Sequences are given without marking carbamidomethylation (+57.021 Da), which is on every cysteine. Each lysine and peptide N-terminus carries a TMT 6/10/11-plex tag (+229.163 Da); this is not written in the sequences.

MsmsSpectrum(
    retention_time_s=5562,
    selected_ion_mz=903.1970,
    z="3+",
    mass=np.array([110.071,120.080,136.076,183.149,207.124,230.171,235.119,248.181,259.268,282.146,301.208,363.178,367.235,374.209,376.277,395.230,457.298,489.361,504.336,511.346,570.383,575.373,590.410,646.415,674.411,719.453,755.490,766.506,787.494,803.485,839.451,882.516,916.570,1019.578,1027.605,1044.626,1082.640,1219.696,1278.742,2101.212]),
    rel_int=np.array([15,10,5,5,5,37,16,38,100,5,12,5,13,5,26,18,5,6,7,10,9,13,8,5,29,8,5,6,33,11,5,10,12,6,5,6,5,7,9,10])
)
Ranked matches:
#1 APLYLPSFTPLPHQLEVAQK, probability 0.90
Chemical formula: C123[13C]8H205N27[15N]2O32 | Error: +6.5 ppm | Bonds covered: 12 of 19 | Observed mass: 2706.569 Da | Stretches of unproven order: P2-L3, P6-T9, P10-L11, P12-H13, E16-V17
Peak labels:
110.071 immonium H
120.080 immonium F
136.076 immonium Y
230.171 tag ion
301.208 b1
363.178 int(PHQ)
374.209 int(PLY)
376.277 y1
504.336 y2
511.346 b3
575.373 y3
646.415 a4
674.411 b4
787.494 b5
803.485 y5
916.570 y6
1027.605 y7-NH3
1044.626 y7
1219.696 b9
1278.742 y9

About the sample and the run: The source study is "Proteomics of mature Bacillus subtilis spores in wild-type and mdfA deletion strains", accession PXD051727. Organism of origin: Bacillus subtilis PY79. The sample: strain: PY79; material: mature spores; extract: high pH reversed-phase peptide fraction; fraction: 7. Digested with trypsin. The instrument in this experiment was Orbitrap Fusion.